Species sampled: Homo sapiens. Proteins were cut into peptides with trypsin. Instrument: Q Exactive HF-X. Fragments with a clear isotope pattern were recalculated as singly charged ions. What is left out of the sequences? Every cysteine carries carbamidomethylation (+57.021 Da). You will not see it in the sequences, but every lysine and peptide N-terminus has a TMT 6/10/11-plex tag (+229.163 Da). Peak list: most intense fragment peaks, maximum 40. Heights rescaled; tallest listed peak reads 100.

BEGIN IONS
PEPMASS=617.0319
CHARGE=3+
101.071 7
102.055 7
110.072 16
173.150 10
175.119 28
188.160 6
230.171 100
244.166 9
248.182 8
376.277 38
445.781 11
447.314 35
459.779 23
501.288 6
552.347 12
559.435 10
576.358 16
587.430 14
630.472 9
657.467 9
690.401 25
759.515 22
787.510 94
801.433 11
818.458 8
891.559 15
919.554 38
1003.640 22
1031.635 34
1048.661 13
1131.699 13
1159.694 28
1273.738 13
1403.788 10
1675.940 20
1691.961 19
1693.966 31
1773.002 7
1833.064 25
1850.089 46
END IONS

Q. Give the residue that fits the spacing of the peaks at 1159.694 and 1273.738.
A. The step is 114.044; asparagine (N) has residue mass 114.043 and matches it.

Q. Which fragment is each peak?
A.
  101.071 immonium Q
  102.055 immonium E
  230.171 whole tag
  376.277 y1
  447.314 y2
  459.779 b4(2+)
  559.435 a1
  576.358 y3
  587.430 b1
  630.472 a2
  690.401 y4
  759.515 a3
  787.510 b3
  801.433 y5-NH3
  818.458 y5
  1003.640 a5
  1031.635 b5
  1131.699 a6
  1159.694 b6
  1273.738 b7

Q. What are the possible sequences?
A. KAEMLQNEAK [99%]

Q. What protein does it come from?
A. Laminin subunit beta-1 (LAMB1, P07942), residues 1718 to 1727.

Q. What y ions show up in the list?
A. y1, y2, y3, y4 and y5.

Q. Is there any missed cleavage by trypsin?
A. Yes: after K1 (1 in all).